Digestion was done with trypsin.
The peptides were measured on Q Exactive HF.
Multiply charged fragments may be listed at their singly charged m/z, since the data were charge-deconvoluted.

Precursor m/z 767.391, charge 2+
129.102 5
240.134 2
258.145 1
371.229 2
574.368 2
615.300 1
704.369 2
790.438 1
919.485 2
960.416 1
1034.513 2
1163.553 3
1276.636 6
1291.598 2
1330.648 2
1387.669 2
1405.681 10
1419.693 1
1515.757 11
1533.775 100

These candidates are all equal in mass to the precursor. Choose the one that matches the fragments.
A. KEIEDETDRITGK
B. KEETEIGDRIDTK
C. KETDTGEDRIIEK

Candidate A. b and y ions with a match: 13 for A, 4 for B and 4 for C.

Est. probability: 0.99
Ions assigned: 574.37 y5, 790.44 y7 +TD, 919.49 y8 +E, 1034.51 y9 +D, 1163.55 y10 +E, 1276.64 y11 +I, 1405.68 y12 +E, 258.15 b2 +KE, 371.23 b3 +I, 615.30 b5 +ED, 960.42 b8 +ETD, 1330.65 b11 +RIT, 1387.67 b12 +G, 129.10 y1-H2O, 240.13 b2-H2O, 1533.78 prec